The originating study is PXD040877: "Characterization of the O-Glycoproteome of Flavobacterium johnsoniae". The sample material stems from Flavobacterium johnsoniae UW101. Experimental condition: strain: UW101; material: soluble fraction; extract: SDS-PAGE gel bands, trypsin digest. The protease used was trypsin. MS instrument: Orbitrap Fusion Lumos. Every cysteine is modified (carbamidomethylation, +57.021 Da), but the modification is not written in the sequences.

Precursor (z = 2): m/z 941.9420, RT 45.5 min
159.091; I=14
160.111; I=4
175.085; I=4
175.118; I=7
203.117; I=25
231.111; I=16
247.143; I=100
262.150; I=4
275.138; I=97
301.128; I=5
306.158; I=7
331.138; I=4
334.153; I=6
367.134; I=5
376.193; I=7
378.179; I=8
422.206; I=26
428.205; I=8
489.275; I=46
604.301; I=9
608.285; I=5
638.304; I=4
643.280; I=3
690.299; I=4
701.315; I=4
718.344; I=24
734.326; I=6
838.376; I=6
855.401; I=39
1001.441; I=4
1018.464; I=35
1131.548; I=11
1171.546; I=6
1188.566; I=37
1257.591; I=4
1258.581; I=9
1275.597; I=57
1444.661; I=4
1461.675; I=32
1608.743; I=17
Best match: [Delta:H(2)C(2)]-TFFWSGLYHNDLNSR (prob. 0.85)
Modified residues: an acetaldehyde adduct on the N-terminus; Calculated monoisotopic mass: 1881.8798 Da; Explained intensity: 91%
Explained peaks:
mz,ion
159.091,immonium W
175.118,y1
247.143,a2
262.150,y2
275.138,b2
301.128,int(YH)
306.158,int(FW-CO)
331.138,int(WSG)
334.153,int(FW)
367.134,int(HND)
376.193,y3
422.206,b3
428.205,y7^2
489.275,y4
604.301,y5
608.285,b4
638.304,y11^2
701.315,y6-NH3
718.344,y6
734.326,b6-H2O
838.376,y7-NH3
855.401,y7
1001.441,y8-NH3
1018.464,y8
1131.548,y9
1171.546,y10-NH3
1188.566,y10
1257.591,y11-H2O
1258.581,y11-NH3
1275.597,y11
1444.661,y12-NH3
1461.675,y12
1608.743,y13